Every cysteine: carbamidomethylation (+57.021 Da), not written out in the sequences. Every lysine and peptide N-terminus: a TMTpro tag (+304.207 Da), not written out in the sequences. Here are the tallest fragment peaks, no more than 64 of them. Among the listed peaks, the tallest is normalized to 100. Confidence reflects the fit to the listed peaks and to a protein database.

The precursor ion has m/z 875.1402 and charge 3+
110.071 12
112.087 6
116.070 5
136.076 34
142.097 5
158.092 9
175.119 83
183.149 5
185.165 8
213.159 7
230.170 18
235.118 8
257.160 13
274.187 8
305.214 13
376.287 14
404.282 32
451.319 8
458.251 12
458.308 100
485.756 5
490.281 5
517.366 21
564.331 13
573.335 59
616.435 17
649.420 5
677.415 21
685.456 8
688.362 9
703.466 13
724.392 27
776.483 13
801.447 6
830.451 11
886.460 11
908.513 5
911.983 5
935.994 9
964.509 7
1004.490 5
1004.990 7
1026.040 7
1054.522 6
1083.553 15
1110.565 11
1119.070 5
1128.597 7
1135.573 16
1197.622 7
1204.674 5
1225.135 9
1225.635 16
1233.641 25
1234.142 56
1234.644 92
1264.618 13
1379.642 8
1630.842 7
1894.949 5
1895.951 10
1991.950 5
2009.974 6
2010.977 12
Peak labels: 112.087: imm. R-NH3 | 136.076: imm. Y | 158.092: y1-NH3 | 175.119: y1 | 185.165: int LV-CO | 213.159: int LV | 257.160: y2-NH3 | 274.187: y2 | 305.214: intact tag | 376.287: a1 | 404.282: b1 | 458.308: y4 | 517.366: b2 | 573.335: y5 | 616.435: b3 | 685.456: b4-H2O | 688.362: y6 | 703.466: b4 | 801.447: y7 | 830.451: b14++ | 911.983: b15++ | 964.509: y8 | 1004.490: y19++ | 1004.990: y19++ isotope | 1026.040: b17++ | 1083.553: b18++ | 1110.565: y21++ | 1119.070: b19++ | 1135.573: y10 | 1264.618: y11 | 1379.642: y12
Rank 1: VLVSLSAGGRDEGNYLDDALVR 99%
Intensity explained: 56%; Bonds covered: 15 of 21; From protein: Annexin A4 (ANXA4, P09525); Protein positions: 151-172; Species: Homo sapiens; Measured neutral mass: 2622.399 Da
Apparently also in the isolation window: TTGIVLDSGDGVTHNVPIYEGYALPHAIMR, charge 4, m/z 875.96; its peaks: 490.281: y4 | 564.331: b3 | 677.415: b4 | 724.392: y6 | 776.483: b5 | 908.513: y8 | 1128.597: y10 | 1630.842: y14

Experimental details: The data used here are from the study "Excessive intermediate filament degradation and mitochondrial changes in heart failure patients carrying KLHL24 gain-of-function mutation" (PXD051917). The sample comes from Homo sapiens. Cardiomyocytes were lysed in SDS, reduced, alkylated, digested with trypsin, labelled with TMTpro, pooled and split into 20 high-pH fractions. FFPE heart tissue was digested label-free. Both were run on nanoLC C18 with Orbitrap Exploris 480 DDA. The peptides result from digestion with trypsin. These are HCD spectra acquired on Orbitrap Exploris 480.